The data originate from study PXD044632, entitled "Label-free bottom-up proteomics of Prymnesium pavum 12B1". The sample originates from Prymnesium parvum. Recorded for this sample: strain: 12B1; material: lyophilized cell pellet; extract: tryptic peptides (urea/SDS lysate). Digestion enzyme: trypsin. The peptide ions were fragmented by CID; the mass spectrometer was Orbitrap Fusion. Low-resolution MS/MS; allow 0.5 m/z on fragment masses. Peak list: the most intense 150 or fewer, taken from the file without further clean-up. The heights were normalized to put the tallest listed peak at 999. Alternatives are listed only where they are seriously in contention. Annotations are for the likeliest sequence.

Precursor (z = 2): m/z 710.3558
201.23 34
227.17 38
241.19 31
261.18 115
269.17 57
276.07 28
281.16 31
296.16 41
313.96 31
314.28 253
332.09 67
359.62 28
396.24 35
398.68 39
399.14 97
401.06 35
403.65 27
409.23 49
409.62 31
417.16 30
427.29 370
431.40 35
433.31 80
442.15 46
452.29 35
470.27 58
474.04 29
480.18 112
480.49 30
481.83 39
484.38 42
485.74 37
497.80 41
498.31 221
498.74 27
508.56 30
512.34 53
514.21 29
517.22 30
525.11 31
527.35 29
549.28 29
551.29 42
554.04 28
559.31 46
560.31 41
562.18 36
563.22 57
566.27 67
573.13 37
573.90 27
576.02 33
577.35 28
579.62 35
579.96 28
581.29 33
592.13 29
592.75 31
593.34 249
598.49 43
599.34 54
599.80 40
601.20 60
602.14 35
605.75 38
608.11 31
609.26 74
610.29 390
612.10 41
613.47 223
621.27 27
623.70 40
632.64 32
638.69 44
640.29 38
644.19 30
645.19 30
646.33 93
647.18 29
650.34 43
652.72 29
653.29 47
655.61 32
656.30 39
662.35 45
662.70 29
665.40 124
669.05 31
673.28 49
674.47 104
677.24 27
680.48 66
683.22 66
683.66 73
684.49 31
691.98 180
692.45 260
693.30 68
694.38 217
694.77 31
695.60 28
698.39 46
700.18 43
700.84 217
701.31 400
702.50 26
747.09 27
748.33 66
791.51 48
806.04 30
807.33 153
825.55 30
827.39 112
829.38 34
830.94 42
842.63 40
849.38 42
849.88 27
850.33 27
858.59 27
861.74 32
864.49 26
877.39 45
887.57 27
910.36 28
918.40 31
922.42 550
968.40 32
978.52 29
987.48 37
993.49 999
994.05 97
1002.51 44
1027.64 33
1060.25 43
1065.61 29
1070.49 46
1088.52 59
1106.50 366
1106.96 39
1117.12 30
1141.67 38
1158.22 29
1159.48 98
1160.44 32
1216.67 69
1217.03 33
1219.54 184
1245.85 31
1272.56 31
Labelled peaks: y3+ +GGK (261.18), y5+ +TA (433.31), y6+ +C[Carbamidomethyl] (593.34), y8+ +VD (807.33), y9+ +D (922.42), y10+ +A (993.49), y11+ +I (1106.50), y12+ +L (1219.54), y12++ (610.29), b2+ +TV (201.23), b3+ +L (314.28), b4+ +I (427.29), b5+ +A (498.31), b6+ +D (613.47), b8+ +VD (827.39), b9+ +C[Carbamidomethyl] (987.48), b11+ +TA (1159.48), b12+ +G (1216.67), b3-H2O+ (296.16), b4-H2O+ (409.23), b5-H2O+ (480.18), b7-H2O+ (694.38), b10-H2O+ (1070.49), a4+ (399.14), precursor-H2O++ (701.31), b11+ M+1 (1160.44)
Proposed peptide: TVLIADVDC[Carbamidomethyl]TAGGK
Probability: 99%
Elemental formula: C59H102N16O22S
Explained intensity: 50%
Protein's organism: Prymnesium parvum
Observed mass: 1418.697 Da
Stretches of unproven order: T1-V2, V7-D8, T10-A11, G13-K14